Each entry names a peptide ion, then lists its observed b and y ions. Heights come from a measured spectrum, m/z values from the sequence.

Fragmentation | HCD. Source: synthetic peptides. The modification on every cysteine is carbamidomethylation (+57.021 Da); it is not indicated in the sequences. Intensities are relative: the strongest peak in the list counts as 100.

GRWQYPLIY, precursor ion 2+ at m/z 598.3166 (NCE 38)
182.081(39) y1
214.130(7) b2
264.638(2) b4^2+
295.165(17) y2
346.169(6) b5^2+
394.696(14) b6^2+
400.209(6) b3
451.238(1) b7^2+
505.302(2) y4
528.268(27) b4
691.331(56) b5
788.384(9) b6
901.468(100) b7
1014.552(7) b8

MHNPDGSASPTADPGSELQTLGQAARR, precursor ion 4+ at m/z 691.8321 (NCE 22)
175.119(1) y1
201.122(1) y5^3+
269.107(7) b2
370.145(1) b7^2+
383.150(5) b3
405.664(8) b8^2+
449.180(19) b9^2+
495.271(15) y14^3+
497.706(2) b10^2+
533.613(2) y15^3+
548.230(4) b11^2+
583.748(3) b12^2+
595.229(2) b5
623.326(100) y18^3+
641.262(7) b13^2+
652.336(20) y19^3+
665.365(1) y12^2+
693.876(3) y13^2+
739.283(4) b7
742.402(54) y14^2+
794.726(2) y24^3+
799.916(21) y15^2+
810.320(16) b8
835.434(17) y16^2+
885.958(13) y17^2+
897.352(26) b9
934.485(54) y18^2+
978.001(8) y19^2+
1281.516(2) b13

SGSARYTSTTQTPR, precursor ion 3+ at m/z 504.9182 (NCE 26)
136.589(2) y2^2+
145.061(21) b2
175.119(5) y1
232.093(3) b3
272.172(22) y2
301.666(21) y5^2+
362.175(9) b7^2+
373.219(47) y3
459.231(5) b5
501.278(100) y4
602.326(75) y5
605.812(4) y10^2+
622.294(5) b6
641.331(17) y11^2+
684.847(86) y12^2+
703.373(33) y6
713.358(47) y13^2+
723.342(26) b7
790.405(24) y7
810.374(26) b8
911.422(27) b9
1012.469(6) b10

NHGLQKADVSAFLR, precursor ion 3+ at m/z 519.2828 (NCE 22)
175.119(3) y1
252.109(37) b2
288.203(1) y2
297.174(1) y5^2+
309.131(3) b3
339.688(3) b6^2+
346.708(2) y6^2+
375.206(15) b7^2+
422.215(5) b4
432.720(26) b8^2+
435.271(7) y3
439.740(2) y8^2+
482.254(20) b9^2+
503.788(5) y9^2+
506.309(11) y4
525.770(5) b10^2+
550.273(11) b5
561.289(4) b11^2+
567.817(4) y10^2+
593.341(37) y5
624.359(7) y11^2+
634.823(2) b12^2+
652.870(100) y12^2+
678.368(5) b6
691.365(1) b13^2+
692.409(15) y6
721.399(1) y13^2+
749.405(1) b7
807.436(16) y7
864.432(1) b8
878.473(8) y8
963.501(1) b9
1006.568(1) y9

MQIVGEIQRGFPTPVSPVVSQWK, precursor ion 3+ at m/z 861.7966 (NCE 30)
147.113(9) y1
260.106(100) b2
333.192(10) y2
373.190(40) b3
461.251(4) y3
472.259(4) b4
548.283(15) y4
563.816(10) y10^2+
647.351(7) y5
658.323(3) b6
746.420(3) y6
843.472(21) y7
930.504(19) y8
1029.573(3) y9
1056.565(33) y19^2+
1106.100(28) y20^2+
1112.588(5) b10
1126.625(24) y10
1162.642(22) y21^2+
1227.673(4) y11
1259.656(9) b11
1324.726(9) y12
1457.757(6) b13